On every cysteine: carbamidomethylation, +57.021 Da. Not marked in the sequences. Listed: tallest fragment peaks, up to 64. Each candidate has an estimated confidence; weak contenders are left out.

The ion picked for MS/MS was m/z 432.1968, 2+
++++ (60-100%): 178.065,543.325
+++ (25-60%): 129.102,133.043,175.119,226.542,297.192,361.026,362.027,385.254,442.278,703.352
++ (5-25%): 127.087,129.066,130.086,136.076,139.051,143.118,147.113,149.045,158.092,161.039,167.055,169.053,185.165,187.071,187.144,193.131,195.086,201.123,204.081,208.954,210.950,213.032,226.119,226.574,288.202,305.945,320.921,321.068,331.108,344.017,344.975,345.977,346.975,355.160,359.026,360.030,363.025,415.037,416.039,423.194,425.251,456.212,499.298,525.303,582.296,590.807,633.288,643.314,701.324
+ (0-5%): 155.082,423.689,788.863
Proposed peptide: CCTGPIR - almost certain
PTMs: only the fixed ones
Formula: C33H58N12O11S2
Explained intensity: 36%
Order not shown by the fragments: none
Interpreted peaks:
- a1, 133.043
- y1-17, 158.092
- y1, 175.119
- y2, 288.202
- b2, 321.068
- y3, 385.254
- precursor-18^2, 423.194
- precursor-17^2, 423.689
- y4-17, 425.251
- y4, 442.278
- y5, 543.325
- y6, 703.352

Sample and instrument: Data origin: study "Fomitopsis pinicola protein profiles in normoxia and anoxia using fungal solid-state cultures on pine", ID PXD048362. The sample was sourced from Fomitopsis pinicola. The protease used was trypsin. Data were collected on Orbitrap Exploris 480.